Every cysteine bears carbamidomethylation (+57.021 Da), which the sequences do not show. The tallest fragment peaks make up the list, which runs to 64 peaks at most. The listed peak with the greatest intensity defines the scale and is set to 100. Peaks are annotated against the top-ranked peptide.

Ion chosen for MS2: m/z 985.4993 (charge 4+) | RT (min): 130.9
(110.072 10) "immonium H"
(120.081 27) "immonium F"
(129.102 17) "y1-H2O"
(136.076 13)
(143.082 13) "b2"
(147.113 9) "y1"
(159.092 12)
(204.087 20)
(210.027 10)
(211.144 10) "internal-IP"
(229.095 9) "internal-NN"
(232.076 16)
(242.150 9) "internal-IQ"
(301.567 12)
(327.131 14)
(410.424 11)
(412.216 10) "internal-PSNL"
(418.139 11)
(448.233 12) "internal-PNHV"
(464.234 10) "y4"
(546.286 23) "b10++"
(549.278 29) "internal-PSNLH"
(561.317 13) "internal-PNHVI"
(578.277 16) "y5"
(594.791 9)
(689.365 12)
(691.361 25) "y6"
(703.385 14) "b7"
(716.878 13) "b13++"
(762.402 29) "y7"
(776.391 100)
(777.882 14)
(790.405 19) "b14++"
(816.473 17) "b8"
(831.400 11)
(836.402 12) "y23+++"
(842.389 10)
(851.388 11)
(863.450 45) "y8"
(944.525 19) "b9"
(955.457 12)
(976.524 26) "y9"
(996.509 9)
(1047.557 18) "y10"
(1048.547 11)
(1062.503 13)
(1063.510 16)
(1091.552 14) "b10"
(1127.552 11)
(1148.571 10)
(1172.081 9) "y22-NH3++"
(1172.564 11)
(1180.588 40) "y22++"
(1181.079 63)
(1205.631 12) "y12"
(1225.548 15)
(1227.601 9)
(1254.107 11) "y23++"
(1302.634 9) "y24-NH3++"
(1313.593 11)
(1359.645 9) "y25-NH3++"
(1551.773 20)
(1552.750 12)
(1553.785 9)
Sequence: AAIPNHVIQM(+15.99)LNNFPSNLHPM(+15.99)SQFSAAITALNTESK
P(correct): 90%
Precursor error: +5.7 ppm; Matched intensity: 52%; Cleavages seen: 16 of 35; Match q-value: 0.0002; Measured neutral mass: 3937.968 Da

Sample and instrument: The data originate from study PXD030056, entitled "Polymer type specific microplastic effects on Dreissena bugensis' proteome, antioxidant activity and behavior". The analysed material came from Dreissena rostriformis bugensis. Experimental condition: material: digestive gland. Cleaved with trypsin. MS/MS acquired on Q Exactive HF-X.